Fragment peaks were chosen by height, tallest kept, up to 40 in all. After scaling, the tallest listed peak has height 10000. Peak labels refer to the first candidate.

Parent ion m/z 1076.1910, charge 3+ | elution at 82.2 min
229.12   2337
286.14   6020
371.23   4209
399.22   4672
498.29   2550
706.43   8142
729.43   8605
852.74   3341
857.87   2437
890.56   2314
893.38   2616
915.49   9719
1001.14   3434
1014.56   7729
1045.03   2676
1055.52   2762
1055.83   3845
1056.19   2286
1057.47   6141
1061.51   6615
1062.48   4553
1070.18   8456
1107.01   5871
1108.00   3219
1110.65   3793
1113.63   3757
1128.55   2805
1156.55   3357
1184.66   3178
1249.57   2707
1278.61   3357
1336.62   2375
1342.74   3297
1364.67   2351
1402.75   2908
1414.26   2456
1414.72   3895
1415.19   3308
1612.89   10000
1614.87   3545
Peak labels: 729.43 = y7+, 915.49 = y9+ +GE, 1014.56 = y10+ +V, 1113.63 = y11+ +V, 1184.66 = y12+ +A, 1342.74 = y14+ +SA, 1128.55 = y23++, 1278.61 = y25++ +HY, 857.87 = b15++, 893.38 = b16++ +A, 1057.47 = b20++, 1107.01 = b21++ +V, 1156.55 = b22++ +V, 1249.57 = b24++ +GE, 1070.18 = precursor-H2O+++, 229.12 = internal-VE, 286.14 = internal-VGE
Possible identities:
1) ILTVEDHYYEGGIGEAVSAAVVGEPGVTVTR plus a calcium ion in place of two protons (+37.947 Da), site not determined - 0.40
2) another sequence or form - 0.60
Observed mass: 3225.551 Da

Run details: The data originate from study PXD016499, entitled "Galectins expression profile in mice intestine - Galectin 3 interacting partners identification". organism=Mus musculus. The sample: strain: C57BL/6; material: jejunum enterocytes. Digestion protease: trypsin. Frag. method: HCD.